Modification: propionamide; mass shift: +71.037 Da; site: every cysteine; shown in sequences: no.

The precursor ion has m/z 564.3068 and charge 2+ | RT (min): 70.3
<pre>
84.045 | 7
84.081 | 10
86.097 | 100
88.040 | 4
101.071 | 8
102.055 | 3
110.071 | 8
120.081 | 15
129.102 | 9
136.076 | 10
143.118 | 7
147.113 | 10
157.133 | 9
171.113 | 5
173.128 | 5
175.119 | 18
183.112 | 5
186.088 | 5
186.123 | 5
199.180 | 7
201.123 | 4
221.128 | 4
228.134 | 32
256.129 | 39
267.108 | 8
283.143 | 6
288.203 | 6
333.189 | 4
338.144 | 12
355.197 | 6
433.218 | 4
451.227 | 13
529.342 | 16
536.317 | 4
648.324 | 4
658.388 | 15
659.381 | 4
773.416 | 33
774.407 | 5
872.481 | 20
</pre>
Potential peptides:
- [+27.9949]-GGIVDEGALLR (probable)
Modified residues: formylation on the N-terminus
Chemical formula: C48H82N14O17
Calculated mass: 1126.5982 Da
Precursor mass error: +0.7 ppm
Explained intensity: 64%
Bonds covered: 6 of 10
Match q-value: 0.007
Source protein: D-3-phosphoglycerate dehydrogenase (PHGDH, Q5EAD2)
Residues: 237-247
Precursor neutral mass: 1126.599 Da
Residues whose order the peaks leave open: G1-I3, G7-L9
Assigned peaks:
imm E-H2O	84.045
imm L/I	86.097
imm D	88.040
imm E	102.055
int. GI-CO	143.118
int. GI	171.113
y1	175.119
a3	228.134
b3	256.129
y2	288.203
b4	355.197
y5	529.342
y6	658.388
y7	773.416
y8	872.481

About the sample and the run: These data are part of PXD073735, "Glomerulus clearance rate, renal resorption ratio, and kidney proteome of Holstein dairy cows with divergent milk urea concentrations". Organism of origin: Bos taurus. Cleavage enzyme: trypsin. Data acquired on Q Exactive HF.